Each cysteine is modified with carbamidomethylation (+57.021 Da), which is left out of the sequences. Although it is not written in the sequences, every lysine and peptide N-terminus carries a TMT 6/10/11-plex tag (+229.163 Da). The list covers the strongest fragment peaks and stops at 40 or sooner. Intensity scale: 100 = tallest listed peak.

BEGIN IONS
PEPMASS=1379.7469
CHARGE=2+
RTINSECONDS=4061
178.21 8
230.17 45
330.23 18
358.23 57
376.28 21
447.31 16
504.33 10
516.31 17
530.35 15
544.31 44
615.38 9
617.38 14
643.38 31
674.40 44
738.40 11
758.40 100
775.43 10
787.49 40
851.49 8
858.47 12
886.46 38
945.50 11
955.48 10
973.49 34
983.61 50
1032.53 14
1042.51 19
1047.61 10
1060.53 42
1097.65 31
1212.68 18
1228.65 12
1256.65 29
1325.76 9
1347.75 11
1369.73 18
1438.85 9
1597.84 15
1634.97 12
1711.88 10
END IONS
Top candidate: QWVDQSSPVLLDNPVLGSM[Oxidation]AK
Estimated probability: 99%
Modified residues: oxidation on M19
Precursor mass error: +0.6 ppm
Explained intensity: 97%
Bond coverage: 15 of 20
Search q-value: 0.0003
Organism: Mus musculus
Labelled peaks:
758.40 b4
358.23 b1
983.61 y8-CH4SO
230.17 whole tag
674.40 y5-CH4SO
544.31 b2
1060.53 b7
787.49 y6-CH4SO
886.46 b5
973.49 b6
1097.65 y9-CH4SO
643.38 b3
1256.65 b9
376.28 y1
1042.51 b7-H2O
1369.73 b10
330.23 a1
1212.68 y10-CH4SO
516.31 a2
447.31 y2
530.35 y3-CH4SO
1597.84 b12
1032.53 a7
617.38 y4-CH4SO
1634.97 y14-CH4SO
858.47 a5
1228.65 a9
945.50 a6
1347.75 p-CH4SO++
738.40 y5
955.48 b6-H2O
1711.88 b13
1047.61 y8
615.38 a3
1325.76 y11-CH4SO
1438.85 y12-CH4SO
851.49 y6

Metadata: The sample material stems from Mus musculus. Sample conditions: run type: fraction series; material: liver; genotype: Hlcs floxed; time: 24 h fasted; tmt mix: eGFP-injected control and iCre-injected Hlcs liver knockout; fraction: 8. The proteins were cleaved with trypsin. The instrument in this experiment was Orbitrap Fusion Lumos; ions were fragmented by HCD.